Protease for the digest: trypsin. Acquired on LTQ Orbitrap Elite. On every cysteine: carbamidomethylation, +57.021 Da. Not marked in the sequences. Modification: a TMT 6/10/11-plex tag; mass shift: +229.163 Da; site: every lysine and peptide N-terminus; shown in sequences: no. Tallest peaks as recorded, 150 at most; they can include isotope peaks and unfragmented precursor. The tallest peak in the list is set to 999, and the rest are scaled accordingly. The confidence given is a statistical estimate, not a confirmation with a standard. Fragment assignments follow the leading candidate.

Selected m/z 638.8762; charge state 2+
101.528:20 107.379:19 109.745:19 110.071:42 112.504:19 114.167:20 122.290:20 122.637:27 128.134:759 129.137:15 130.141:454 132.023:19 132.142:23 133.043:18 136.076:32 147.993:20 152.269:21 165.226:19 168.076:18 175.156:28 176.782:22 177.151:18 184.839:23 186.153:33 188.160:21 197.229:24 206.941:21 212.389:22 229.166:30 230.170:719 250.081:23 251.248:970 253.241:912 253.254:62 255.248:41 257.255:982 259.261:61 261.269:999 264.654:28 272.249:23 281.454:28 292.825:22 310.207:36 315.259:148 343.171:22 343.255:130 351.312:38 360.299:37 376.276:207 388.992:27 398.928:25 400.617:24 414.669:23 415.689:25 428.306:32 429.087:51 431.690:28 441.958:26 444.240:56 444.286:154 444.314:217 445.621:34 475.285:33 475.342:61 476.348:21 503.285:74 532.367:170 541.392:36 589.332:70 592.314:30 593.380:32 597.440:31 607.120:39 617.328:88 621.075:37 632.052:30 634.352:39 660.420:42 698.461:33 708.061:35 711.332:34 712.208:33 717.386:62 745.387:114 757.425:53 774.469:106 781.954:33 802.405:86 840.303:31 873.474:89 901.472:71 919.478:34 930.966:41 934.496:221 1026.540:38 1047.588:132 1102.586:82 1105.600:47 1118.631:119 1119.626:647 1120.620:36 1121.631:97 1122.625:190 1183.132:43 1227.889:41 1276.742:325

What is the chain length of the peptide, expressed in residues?
The peptide has 7 residues.

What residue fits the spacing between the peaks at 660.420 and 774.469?
For a gap of 114.049, the match is asparagine (N), with residue mass 114.043.

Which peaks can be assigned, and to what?
- y1 +K, 376.276
- y2 +V, 475.342
- y3 +G, 532.367
- y4 +Q, 660.420
- y5 +N, 774.469
- y6 +C, 934.496
- b1 +I, 343.255
- b2 +C, 503.285
- b3 +N, 617.328
- b4 +Q, 745.387
- b5 +G, 802.405
- b6 +V, 901.472
- a1, 315.259
- a2, 475.285
- a3, 589.332
- a4, 717.386
- parent, 1276.742
- imm C(cam), 133.043
- tag ion, 230.170
- reporter ion, 128.134
- reporter ion, 129.137
- reporter ion, 130.141
- y2 isotope, 476.348

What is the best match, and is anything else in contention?
ICNQGVK, probability 0.99

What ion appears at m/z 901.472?
m/z 901.472 = b6; the first 6 residues (ICNQGV), charge 1+.

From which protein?
Prolyl 4-hydroxylase (MGAL_10B069741, A0A8B6BNE1), residues 255 to 261.

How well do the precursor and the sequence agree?
The mass error is +0.3 ppm, as the calculated m/z is 638.8760.

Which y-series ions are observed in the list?
y1, y2, y3, y4, y5 and y6.